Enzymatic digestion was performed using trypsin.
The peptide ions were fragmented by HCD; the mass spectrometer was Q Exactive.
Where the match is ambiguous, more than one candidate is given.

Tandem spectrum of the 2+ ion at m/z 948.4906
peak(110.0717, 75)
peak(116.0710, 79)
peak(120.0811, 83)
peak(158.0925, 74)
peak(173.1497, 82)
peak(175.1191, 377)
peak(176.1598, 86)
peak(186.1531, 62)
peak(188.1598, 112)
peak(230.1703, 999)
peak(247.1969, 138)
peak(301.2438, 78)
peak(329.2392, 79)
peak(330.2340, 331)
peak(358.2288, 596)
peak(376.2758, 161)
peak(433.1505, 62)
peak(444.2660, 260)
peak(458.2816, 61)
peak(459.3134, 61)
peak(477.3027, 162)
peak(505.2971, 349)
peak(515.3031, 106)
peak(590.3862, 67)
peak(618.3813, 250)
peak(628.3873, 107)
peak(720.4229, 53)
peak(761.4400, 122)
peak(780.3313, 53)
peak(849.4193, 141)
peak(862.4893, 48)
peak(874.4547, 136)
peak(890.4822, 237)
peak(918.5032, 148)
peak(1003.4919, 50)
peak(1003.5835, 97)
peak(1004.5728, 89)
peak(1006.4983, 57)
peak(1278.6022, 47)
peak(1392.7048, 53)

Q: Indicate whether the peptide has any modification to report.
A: Yes. To be listed: a TMT 6/10/11-plex tag on the N-terminus, methylation on E4 and carbamidomethylation on C11.

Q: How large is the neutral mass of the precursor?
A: Taking the proton mass 1.00728 off the m/z and then multiplying by 2 gives 1894.967 Da.

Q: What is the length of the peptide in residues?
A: Peptide length = 13 residues.

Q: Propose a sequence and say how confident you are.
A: (+229.16)-QFLE(+14.02)ELLTTQC(+57.02)DR (confidence 90%)

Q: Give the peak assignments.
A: 230.1703 = cleaved tag | 358.2288 = b1 | 175.1191 = y1 | 505.2971 = b2 | 330.2340 = a1 | 618.3813 = b3 | 890.4822 = b5 | 477.3027 = a2 | 761.4400 = b4 | 120.0811 = imm(F) | 158.0925 = y1-17 | 590.3862 = a3 | 433.1505 = y3-17 | 1006.4983 = y8 | 780.3313 = y6 | 862.4893 = a5 | 1278.6022 = y10

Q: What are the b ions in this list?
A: b1, b2, b3, b4 and b5.

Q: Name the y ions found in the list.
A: y1, y6, y8 and y10.

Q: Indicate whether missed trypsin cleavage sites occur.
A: None were missed.

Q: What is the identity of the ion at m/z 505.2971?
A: That's b2 at m/z 505.2971, in other words the first 2 residues (QF), charge 1+.